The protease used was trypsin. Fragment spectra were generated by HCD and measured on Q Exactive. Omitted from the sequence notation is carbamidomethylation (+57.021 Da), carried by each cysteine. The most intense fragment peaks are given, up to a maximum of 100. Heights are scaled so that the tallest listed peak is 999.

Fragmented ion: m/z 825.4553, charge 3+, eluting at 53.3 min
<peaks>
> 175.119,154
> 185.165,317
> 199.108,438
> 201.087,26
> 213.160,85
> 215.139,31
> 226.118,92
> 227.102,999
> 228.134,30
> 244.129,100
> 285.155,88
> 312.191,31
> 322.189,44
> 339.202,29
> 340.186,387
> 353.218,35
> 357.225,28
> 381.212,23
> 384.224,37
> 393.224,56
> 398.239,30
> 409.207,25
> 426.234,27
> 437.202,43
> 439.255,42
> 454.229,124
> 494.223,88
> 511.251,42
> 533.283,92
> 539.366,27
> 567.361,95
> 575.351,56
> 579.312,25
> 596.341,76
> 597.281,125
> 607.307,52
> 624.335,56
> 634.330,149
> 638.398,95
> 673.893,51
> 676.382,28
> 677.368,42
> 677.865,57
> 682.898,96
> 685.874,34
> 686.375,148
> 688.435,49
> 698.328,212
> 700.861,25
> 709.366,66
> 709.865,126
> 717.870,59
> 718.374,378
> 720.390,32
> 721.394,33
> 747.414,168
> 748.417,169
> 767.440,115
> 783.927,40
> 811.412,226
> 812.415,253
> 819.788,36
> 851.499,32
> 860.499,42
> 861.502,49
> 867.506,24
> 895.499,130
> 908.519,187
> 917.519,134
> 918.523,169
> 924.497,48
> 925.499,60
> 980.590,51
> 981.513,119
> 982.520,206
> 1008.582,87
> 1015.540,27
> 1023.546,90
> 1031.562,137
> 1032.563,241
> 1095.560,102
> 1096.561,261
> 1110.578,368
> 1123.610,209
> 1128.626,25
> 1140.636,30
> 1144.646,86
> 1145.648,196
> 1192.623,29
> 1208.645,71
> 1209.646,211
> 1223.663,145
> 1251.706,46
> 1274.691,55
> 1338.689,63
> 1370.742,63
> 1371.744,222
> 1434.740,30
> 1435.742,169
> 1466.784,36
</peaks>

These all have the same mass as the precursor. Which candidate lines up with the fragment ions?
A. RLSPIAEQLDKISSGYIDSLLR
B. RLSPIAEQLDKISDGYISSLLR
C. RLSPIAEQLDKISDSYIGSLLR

Best fit: B
In terms of matched b and y ions, the counts are 16 for A, 21 for B and 18 for C.

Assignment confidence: 99%
Annotated peaks:
175.119	y1
357.225	b3
384.224	b7^2
539.366	a5
567.361	b5
575.351	y5
638.398	b6
673.893	b12-H2O^2
676.382	y12^2
682.898	b12^2
688.435	y6
767.440	b7
783.927	b14^2
819.788	precursor-NH3^3
851.499	y7
867.506	a8
895.499	b8
908.519	y8
980.590	a9
1008.582	b9
1023.546	y9
1110.578	y10
1123.610	b10
1223.663	y11
1251.706	b11
1466.784	y13
Another precursor seems to contribute: VIPELNGLLTGM[+15.9949]AFR/2 at m/z 823.95, with b2 213.160, y2 322.189, y3 393.224, b4 439.255, y5 597.281, y6 698.328, y7 811.412, y8 924.497, y9 981.513, y10 1095.560, y11 1208.645, y13 1434.740